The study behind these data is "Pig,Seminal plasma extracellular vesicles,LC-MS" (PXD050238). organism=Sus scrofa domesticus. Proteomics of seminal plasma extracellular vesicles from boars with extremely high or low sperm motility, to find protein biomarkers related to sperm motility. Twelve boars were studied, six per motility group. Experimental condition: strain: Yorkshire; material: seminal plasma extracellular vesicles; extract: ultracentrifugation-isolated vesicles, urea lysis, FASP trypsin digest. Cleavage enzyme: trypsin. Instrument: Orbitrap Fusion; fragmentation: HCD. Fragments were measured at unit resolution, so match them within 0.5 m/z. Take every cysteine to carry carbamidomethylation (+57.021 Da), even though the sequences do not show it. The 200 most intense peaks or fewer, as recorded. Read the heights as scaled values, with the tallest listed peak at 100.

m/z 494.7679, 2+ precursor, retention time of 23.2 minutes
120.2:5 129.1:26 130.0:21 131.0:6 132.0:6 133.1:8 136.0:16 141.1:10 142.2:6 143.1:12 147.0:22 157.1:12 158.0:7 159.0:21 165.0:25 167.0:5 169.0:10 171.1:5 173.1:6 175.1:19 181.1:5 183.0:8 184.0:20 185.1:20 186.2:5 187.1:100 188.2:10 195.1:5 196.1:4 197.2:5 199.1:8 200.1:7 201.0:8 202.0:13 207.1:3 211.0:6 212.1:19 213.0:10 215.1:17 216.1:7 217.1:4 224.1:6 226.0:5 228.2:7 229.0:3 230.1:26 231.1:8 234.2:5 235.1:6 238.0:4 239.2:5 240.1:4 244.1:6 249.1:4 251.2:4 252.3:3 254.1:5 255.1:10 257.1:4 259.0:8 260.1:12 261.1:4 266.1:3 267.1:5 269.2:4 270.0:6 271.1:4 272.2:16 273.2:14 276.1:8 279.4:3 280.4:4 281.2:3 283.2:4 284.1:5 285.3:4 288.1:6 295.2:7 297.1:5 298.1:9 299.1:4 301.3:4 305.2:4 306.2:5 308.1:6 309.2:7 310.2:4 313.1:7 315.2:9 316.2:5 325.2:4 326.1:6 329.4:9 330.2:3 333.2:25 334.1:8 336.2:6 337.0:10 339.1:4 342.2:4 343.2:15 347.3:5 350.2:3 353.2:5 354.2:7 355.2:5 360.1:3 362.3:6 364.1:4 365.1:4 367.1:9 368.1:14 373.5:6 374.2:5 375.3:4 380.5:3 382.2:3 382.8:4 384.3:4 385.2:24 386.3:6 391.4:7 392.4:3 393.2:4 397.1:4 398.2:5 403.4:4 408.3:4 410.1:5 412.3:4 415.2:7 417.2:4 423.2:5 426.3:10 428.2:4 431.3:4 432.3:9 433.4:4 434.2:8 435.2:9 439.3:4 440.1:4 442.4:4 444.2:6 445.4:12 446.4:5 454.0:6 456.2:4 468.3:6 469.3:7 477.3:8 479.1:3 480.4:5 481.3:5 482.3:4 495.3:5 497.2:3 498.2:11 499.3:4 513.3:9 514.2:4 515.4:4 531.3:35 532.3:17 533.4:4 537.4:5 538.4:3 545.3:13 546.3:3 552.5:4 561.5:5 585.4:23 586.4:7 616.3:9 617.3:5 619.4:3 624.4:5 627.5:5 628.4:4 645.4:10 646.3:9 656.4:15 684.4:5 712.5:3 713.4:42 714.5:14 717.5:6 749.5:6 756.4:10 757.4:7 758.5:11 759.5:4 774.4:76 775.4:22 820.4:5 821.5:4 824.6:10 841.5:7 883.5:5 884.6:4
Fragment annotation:
ion	m/z
y1	175.1
y3	432.3
y4	545.3
y5	616.3
y7	774.4
b2	215.1
y1-H2O	157.1
y7-H2O	756.4
b5-H2O	426.3
a2	187.1
y2-NH3 or b3-NH3	255.1
b3 or y2	272.2
y4 M+1	546.3
y7 M+1	775.4
Candidates, best first:
- TLGTALCPR 98%
Mods: only the fixed ones | Chemical formula: C41H73N13O13S | Precursor error: +4.1 ppm | Matched intensity: 19% | Bonds covered: 5 of 8 | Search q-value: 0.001 | From protein: WD repeat domain 20 (WDR20, A0A4X1TSB2) | Protein positions: 539-547 | Observed mass: 987.521 Da | Residues whose order the peaks leave open: T1-L2, G3-T4, C7-P8